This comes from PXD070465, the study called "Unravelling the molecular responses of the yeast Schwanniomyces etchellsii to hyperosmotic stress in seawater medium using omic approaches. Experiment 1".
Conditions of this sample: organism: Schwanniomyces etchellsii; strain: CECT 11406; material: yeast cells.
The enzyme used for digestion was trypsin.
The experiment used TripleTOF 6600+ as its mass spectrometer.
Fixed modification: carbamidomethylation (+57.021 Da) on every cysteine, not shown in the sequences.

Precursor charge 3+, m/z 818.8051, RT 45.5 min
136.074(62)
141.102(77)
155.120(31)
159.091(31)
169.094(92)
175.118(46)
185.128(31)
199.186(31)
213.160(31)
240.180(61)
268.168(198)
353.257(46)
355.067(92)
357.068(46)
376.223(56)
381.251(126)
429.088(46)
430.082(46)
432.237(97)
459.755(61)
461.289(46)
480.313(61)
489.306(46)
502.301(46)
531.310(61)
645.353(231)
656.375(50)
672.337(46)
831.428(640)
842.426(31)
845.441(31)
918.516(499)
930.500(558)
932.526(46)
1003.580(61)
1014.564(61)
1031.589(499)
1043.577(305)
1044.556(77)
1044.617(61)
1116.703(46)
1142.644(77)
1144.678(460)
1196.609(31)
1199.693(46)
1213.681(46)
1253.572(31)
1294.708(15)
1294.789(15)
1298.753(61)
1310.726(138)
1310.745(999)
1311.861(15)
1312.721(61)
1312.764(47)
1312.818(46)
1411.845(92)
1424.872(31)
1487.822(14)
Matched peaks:
y1 +R 175.12
y3 +WA 432.24
y4 +V 531.31
y5 +N 645.35
y6 +W 831.43
y7 +V 930.50
y8 +I 1043.58
y9 +V 1142.64
y10 +A 1213.68
y11 +P 1310.75
b6 656.38
b8 +YV 918.52
b8 2+ 459.76
b9 +I 1031.59
b10 +I 1144.68
b12 +PA 1312.76
b13 +V 1411.85
b9-NH3 1014.56
b18-NH3 2+ 1003.58
AL internal 185.13
VI internal 213.16
PAV internal 268.17
LYV internal 376.22
IPAV internal 381.25
LYVI internal 489.31
imm(Y) 136.07
imm(W) 159.09
Shortlist:
- TKNQALYVIIPAVIVWNVWAR [99%]
Modifications: none
Elemental formula: C118H184N30O27
Monoisotopic mass: 2453.3947 Da
Error: -0.5 ppm
Matched intensity: 78%
Cleavages seen: 13 of 20